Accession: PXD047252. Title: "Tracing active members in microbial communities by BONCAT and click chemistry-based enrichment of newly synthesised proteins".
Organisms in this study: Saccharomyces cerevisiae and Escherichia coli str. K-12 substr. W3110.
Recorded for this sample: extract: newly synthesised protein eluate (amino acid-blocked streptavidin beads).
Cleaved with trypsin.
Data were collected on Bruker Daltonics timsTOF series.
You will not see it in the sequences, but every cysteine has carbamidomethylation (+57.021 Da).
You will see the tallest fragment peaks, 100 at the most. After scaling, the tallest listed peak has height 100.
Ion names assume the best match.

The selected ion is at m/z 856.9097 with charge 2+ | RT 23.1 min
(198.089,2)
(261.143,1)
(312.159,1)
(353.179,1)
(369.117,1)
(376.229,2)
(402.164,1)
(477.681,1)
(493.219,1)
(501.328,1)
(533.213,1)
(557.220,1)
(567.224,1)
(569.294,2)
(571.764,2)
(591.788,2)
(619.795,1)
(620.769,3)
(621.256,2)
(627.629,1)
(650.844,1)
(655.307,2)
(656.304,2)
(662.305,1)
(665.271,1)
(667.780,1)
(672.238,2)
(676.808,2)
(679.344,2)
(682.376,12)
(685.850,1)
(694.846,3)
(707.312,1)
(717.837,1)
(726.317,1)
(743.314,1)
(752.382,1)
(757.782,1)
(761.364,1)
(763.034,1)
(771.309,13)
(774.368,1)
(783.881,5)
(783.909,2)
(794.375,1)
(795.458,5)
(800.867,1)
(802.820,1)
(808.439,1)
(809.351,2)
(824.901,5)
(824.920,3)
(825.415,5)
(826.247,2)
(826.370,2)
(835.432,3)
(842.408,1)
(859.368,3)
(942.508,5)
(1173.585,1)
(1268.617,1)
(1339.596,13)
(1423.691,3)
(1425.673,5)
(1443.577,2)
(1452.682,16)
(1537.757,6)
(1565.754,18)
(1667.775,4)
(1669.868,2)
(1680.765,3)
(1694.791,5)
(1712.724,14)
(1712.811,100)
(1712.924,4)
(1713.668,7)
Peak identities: 261.14 = y(2), 942.51 = y(8), 557.22 = b(5), 672.24 = b(6), 771.31 = b(7), 620.77 = b(11)^2, 1339.60 = b(12), 1452.68 = b(13), 1565.75 = b(14), 707.31 = b(7)-64, 717.84 = b(13)-18^2, 774.37 = b(14)-18^2, 743.31 = a(7), 1712.81 = precursor, 569.29 = internal PKEDV, 682.38 = internal PKEDVI
Suggested sequence: SGM[Oxidation]HQDVPKEDVIIE
Chance of being right: 0.98
Mods: oxidation on M3; Precursor error: -2.2 ppm; Explained intensity: 57%; Source protein: Peptidyl-prolyl cis-trans isomerase B (ppiB, P23869); Location: 144-158; Organism: Escherichia coli; Specificity: one end was not made by the enzyme